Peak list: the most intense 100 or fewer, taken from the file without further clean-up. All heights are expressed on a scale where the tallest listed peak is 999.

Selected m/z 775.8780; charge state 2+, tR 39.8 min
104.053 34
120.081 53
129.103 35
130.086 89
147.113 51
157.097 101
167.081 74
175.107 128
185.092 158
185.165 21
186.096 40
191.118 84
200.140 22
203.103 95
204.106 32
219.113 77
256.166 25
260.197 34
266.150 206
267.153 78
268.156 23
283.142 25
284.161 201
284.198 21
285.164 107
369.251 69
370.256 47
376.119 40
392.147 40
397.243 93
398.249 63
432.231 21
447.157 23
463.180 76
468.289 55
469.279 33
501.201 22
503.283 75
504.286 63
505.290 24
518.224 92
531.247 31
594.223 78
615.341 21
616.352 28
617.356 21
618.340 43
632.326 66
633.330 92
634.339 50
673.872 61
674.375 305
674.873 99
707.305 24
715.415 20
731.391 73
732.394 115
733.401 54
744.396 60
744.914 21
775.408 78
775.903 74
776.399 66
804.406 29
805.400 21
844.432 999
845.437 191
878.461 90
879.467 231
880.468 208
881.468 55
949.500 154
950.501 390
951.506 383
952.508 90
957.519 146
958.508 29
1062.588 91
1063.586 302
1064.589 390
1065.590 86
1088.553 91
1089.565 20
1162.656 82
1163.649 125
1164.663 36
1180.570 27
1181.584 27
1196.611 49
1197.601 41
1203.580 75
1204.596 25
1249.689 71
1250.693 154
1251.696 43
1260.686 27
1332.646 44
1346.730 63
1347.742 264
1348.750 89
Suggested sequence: AFEDMIPESVAWR - 90%
PTMs: none; Chemical formula: C70H103N17O21S; Theoretical neutral mass: 1549.7235 Da; Precursor mass error: +11.6 ppm; Explained intensity: 22%; Bonds covered: 7 of 12; Stretches of unproven order: A1-F2, P7-E8, S9-V10, A11-R13
Fragment assignments: [(104.05, "imm(M)"), (120.08, "imm(F)"), (191.12, "a2"), (219.11, "b2"), (376.12, "internal EDM"), (392.15, "internal FED"), (432.23, "y3"), (463.18, "b4"), (594.22, "b5"), (618.34, "y5"), (707.31, "b6"), (844.43, "y7"), (845.44, "y7 M+1"), (957.52, "y8"), (1088.55, "y9"), (1089.57, "y9 M+1"), (1203.58, "y10")]
Further peaks fit a co-eluting peptide: TTPSVIAFVEGGEIK/2 at m/z 774.42, with y1 147.11, b2 203.10, y2 260.20, y5 503.28, y6 632.33, y7 731.39, y8 878.46, y9 949.50, y10 1062.59

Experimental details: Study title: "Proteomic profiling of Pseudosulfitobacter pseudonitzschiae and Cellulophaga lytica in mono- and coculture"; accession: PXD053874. Species in the dataset: Cellulophaga lytica and Pseudosulfitobacter pseudonitzschiae. Cells harvested from RMAR agar plates, lysed in SDS/DTT buffer by sonication, digested using protein aggregation capture on microparticles; nano-LC (nLC1000) Orbitrap Exploris 480 data-dependent MS/MS, label-free quantification with MaxQuant. The sample: material: cells from agar colonies; medium: RMAR agar (1.2% agar). The digesting enzyme was trypsin. Precursors were fragmented using HCD; instrument: Orbitrap Exploris 480.